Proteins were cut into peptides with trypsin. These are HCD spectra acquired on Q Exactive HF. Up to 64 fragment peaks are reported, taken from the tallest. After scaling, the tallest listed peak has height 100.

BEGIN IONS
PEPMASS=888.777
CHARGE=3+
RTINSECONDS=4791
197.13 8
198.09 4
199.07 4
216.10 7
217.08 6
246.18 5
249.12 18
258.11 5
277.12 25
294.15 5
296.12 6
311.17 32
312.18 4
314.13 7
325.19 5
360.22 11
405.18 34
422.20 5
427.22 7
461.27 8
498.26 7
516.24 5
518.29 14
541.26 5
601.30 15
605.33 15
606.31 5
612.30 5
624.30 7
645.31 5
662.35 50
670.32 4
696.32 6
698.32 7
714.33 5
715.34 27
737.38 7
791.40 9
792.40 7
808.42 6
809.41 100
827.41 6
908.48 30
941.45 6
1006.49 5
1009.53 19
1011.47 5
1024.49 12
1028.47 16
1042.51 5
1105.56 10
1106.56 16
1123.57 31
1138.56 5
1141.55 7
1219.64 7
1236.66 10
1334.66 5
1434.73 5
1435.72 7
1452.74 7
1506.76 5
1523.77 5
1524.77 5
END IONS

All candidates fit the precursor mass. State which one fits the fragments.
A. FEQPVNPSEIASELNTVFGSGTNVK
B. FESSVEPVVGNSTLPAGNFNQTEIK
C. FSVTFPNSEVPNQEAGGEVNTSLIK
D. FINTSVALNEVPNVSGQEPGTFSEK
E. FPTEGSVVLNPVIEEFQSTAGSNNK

Choose A, FEQPVNPSEIASELNTVFGSGTNVK.

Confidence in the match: 99%
What each peak is: int PV (197.13); int NT-H2O (198.09); int SE-H2O (199.07); int NT (216.10); int SE (217.08); y2 (246.18); a2 (249.12); int EQ (258.11); b2 (277.12); int PSE-H2O (296.12); int PVN (311.17); int PSE (314.13); int QPV (325.19); y3 (360.22); b3 (405.18); int PSEI (427.22); y4 (461.27); int PSEIA (498.26); y5 (518.29); b5 (601.30); y6 (605.33); int PVNPSE (624.30); y7 (662.35); b6-NH3 (698.32); b6 (715.34); y8-H2O (791.40); y8 (809.41); y9 (908.48); y10 (1009.53); b9 (1028.47); y11-H2O (1105.56); y11-NH3 (1106.56); y11 (1123.57); b10 (1141.55); y12-NH3 (1219.64); y12 (1236.66); y14-H2O (1434.73); y14 (1452.74); y15 (1523.77); y15 M+1 (1524.77)